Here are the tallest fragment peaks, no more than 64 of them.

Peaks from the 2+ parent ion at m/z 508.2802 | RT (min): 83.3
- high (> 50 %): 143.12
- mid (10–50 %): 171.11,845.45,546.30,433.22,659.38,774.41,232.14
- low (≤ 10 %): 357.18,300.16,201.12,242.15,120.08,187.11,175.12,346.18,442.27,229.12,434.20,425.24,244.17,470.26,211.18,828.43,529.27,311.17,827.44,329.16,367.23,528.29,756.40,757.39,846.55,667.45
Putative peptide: GIADLLSNGR
Confidence: 99%
Formula: C42H74N14O15; Monoisotopic mass: 1014.5458 Da; Error: +0.0 ppm; Intensity explained: 93%; Bonds covered: 8 of 9; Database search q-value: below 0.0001; From protein: DNA topoisomerase 3-alpha (TOP3A, Q13472); Residues: 48-57
Peaks accounted for: 143.12: a2, 171.11: b2, 175.12: y1, 201.12: LS internal, 229.12: DL internal, 232.14: y2, 242.15: b3, 300.16: IAD internal, 329.16: y3-17, 346.18: y3, 357.18: b4, 433.22: y4, 442.27: a5, 470.26: b5, 528.29: y5-18, 529.27: y5-17, 546.30: y5, 659.38: y6, 756.40: y7-18, 757.39: y7-17, 774.41: y7, 827.44: y8-18, 845.45: y8

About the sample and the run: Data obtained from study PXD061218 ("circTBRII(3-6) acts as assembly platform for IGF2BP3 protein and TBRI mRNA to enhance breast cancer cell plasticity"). The sample was sourced from Homo sapiens. Conditions of this sample: strain: MDA-MB-231; material: cell lysate; extract: RNA pull-down with biotinylated antisense probe, on-bead tryptic digest. Enzymatic digestion was performed using trypsin. These are HCD spectra acquired on Orbitrap Exploris 480.